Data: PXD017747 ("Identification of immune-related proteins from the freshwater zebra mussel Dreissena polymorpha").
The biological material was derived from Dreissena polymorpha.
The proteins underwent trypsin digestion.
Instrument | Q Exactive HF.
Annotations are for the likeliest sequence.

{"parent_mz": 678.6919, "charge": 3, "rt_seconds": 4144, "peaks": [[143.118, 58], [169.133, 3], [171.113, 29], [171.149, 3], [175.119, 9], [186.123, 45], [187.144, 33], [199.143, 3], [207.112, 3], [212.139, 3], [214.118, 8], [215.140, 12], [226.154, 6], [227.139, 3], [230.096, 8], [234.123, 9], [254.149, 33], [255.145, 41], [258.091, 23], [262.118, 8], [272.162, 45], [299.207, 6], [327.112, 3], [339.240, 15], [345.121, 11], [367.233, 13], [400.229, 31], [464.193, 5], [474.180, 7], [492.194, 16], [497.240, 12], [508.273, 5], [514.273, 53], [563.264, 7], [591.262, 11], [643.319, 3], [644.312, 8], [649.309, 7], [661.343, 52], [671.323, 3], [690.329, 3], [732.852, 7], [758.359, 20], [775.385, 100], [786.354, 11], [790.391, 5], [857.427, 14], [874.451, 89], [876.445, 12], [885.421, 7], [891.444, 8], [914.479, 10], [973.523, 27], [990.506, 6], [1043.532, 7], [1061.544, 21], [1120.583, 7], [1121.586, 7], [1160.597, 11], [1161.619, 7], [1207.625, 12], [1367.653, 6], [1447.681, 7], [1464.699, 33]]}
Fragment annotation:
y1 +R: 175.119
y4 +GAP: 400.229
y5 +N: 514.273
y6 +F: 661.343
y7 +N: 775.385
y8 +V: 874.451
y9 +V: 973.523
y10 +F: 1120.583
y11 +S: 1207.625
y12 +C[Carbamidomethyl]: 1367.653
y13 +P: 1464.699
y13^2: 732.852
b2 +GL: 171.113
b3 +T: 272.162
b9: 914.479
b10 +F: 1061.544
b11 +V: 1160.597
y2-NH3: 255.145
y5-NH3: 497.240
y6-NH3: 644.312
y7-NH3: 758.359
y8-NH3: 857.427
y13-NH3: 1447.681
b3-H2O: 254.149
b4-H2O: 367.233
b10-H2O: 1043.532
a2: 143.118
internal-VV-CO: 171.149
internal-GK: 186.123
internal-LT-CO: 187.144
internal-VV: 199.143
internal-VN: 214.118
internal-LT: 215.140
internal-KP: 226.154
internal-PC[Carbamidomethyl]-CO: 230.096
internal-NF-CO: 234.123
internal-PC[Carbamidomethyl]: 258.091
internal-NF: 262.118
internal-IGK: 299.207
internal-PC[Carbamidomethyl]S-H2O: 327.112
internal-PC[Carbamidomethyl]S: 345.121
internal-PC[Carbamidomethyl]SF: 492.194
internal-PC[Carbamidomethyl]SFV: 591.262
internal-PC[Carbamidomethyl]SFVV: 690.329
y10+i: 1121.586
Best match: GLTIGKPC[Carbamidomethyl]SFVVNFNGAPR
Match confidence: near certain, 99%
Competing matches: none
Modifications: carbamidomethylation on C8; Explained intensity: 89%; Bonds covered: 13 of 18; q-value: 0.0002; Protein match: Uncharacterized protein (DPMN_118122, A0A9D4JN80); Protein's organism: Dreissena polymorpha; Order not fixed by the main ion series: G1-L2, I4-K6, G16-P18